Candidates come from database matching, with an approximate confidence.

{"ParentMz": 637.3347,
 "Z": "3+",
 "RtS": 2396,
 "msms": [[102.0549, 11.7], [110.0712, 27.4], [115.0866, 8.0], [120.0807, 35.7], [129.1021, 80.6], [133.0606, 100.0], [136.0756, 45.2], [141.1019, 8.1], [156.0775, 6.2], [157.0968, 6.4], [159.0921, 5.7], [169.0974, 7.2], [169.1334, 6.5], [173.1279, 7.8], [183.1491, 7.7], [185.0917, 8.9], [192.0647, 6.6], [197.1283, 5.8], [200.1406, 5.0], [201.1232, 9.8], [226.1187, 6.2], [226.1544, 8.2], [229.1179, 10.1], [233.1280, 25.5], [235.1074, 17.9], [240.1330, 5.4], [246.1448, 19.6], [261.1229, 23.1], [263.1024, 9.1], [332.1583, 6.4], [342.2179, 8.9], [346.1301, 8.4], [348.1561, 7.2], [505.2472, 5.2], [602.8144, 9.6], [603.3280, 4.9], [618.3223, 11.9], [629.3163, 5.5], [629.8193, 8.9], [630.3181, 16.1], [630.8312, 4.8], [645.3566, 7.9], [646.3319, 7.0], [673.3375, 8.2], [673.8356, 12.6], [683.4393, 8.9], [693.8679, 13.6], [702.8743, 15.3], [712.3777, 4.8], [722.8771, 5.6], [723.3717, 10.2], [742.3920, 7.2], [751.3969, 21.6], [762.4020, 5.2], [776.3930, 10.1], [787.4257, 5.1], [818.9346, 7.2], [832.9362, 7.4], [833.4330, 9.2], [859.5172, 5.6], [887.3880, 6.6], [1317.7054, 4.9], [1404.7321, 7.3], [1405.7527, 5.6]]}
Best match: DFNKIKITEDISPYIN (prob. 0.99)
Formula: C87H136N20O28; Error: -0.5 ppm; Explained intensity: 56%; Cleavages seen: 10 of 15; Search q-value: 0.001; Species: Diaphorina citri; Precursor neutral mass: 1908.982 Da
Assigned peaks: 133.06 = y1, 136.08 = imm Y, 120.08 = imm F, 233.13 = int. PY-CO, 261.12 = int. PY, 751.40 = b13++, 246.14 = y2, 235.11 = a2, 702.87 = b12++, 693.87 = b12-H2O++, 618.32 = b5, 102.05 = imm E, 229.12 = y2-NH3, 201.12 = int. IS, 602.81 = b10++, 833.43 = b14++ M+1, 263.10 = b2, 185.09 = int. SP, 173.13 = int. IS-CO, 832.94 = b14++, 1404.73 = b12, 742.39 = b13-H2O++, 348.16 = int. SPY, 157.10 = int. SP-CO, 859.52 = b7, 1405.75 = y12, 505.25 = b4, 1317.71 = b11

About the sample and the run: The sample is from Diaphorina citri. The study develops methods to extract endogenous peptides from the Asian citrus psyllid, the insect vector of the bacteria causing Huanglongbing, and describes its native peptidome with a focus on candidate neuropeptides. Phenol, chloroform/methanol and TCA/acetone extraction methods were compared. Protease: none. Mass spectrometer used: Orbitrap Fusion Lumos.